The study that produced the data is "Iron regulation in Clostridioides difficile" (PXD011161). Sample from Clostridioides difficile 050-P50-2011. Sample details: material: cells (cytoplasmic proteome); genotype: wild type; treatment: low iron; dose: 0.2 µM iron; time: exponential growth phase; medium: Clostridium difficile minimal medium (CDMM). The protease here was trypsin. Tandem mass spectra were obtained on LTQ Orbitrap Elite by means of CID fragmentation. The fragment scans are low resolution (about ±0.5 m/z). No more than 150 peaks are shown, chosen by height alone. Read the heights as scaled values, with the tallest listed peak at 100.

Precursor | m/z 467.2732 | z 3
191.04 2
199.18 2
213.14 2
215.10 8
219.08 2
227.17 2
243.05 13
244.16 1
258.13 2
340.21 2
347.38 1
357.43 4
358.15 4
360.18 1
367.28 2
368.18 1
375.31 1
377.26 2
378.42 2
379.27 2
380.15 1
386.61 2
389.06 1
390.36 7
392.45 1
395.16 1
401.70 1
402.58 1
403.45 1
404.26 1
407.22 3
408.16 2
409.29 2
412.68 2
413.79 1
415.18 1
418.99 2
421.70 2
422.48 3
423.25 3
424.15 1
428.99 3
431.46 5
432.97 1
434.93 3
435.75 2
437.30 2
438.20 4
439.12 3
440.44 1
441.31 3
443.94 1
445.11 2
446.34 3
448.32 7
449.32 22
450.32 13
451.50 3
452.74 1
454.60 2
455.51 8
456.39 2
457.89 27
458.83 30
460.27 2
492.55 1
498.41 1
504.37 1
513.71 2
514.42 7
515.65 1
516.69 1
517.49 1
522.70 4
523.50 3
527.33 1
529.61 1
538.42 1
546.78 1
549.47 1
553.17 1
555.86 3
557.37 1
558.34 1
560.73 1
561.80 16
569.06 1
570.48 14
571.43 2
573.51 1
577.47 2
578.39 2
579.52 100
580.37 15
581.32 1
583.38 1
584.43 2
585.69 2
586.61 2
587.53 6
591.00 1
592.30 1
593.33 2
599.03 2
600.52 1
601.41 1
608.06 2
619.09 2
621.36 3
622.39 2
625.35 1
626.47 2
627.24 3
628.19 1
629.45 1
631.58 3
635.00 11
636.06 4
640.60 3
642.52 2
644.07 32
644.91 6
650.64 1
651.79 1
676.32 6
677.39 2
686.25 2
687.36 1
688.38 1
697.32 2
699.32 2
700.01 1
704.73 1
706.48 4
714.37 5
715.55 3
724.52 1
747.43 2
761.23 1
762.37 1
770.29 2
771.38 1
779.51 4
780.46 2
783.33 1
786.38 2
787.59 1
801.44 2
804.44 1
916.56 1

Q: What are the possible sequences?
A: IEIQHPTLAHIK
Certainty: 0.99

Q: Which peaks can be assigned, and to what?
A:
215.10	a(2)+
243.05	b(2)+
390.36	y(7)++
457.89	b(8)-H2O++
458.83	y(8)++
561.80	b(10)-H2O++
570.48	y(10)-H2O++ or b(10)++
579.52	y(10)++
621.36	b(5)+
635.00	y(11)-H2O++
644.07	y(11)++
779.51	y(7)+
780.46	y(7)+ isotope

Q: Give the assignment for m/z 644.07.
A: m/z 644.07 corresponds to y(11)++, i.e. the last 11 residues (EIQHPTLAHIK), charge 2+.

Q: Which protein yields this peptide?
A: Proline racemase (A8DEZ8), residues 210 to 221.